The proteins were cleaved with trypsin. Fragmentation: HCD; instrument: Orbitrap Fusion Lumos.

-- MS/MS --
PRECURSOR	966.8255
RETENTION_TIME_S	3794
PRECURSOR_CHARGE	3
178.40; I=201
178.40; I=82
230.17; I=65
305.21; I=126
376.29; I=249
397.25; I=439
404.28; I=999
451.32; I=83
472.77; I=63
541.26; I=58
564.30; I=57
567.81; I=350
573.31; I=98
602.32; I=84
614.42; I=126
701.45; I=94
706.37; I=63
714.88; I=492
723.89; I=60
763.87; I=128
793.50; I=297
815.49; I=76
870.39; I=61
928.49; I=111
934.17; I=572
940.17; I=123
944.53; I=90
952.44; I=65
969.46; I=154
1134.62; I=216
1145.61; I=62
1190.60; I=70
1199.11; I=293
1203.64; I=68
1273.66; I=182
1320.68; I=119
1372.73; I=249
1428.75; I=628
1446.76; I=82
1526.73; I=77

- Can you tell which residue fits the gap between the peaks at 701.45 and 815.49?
  Taking the difference yields 114.04, in agreement with asparagine (N), residue mass 114.04.

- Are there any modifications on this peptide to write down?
  Yes. Mods: a TMTpro tag on the N-terminus, phosphorylation on S13 and a TMTpro tag on K19.

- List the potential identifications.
  1) (tmtpro)-VPLSNENSQVPQS(ph)PEDWRK(tmtpro) - 99%

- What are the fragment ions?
  305.21: intact tag; 376.29: a1; 397.25: y3++; 404.28: b1; 451.32: y1; 541.26: int PLSNE; 567.81: y6++; 602.32: y7-H3PO4++; 614.42: b3; 701.45: b4; 714.88: y9-H3PO4++; 763.87: y9++; 793.50: y3; 815.49: b5; 934.17: prec-H3PO4+++; 944.53: b6; 969.46: y13-NH3++; 1134.62: y6; 1145.61: b8; 1199.11: y18-H3PO4++; 1203.64: y7-H3PO4; 1273.66: b9; 1372.73: b10; 1428.75: y9-H3PO4; 1526.73: y9

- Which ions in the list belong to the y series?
  y1, y3, y6 and y9.

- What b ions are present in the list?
  b1, b3, b4, b5, b6, b8, b9 and b10.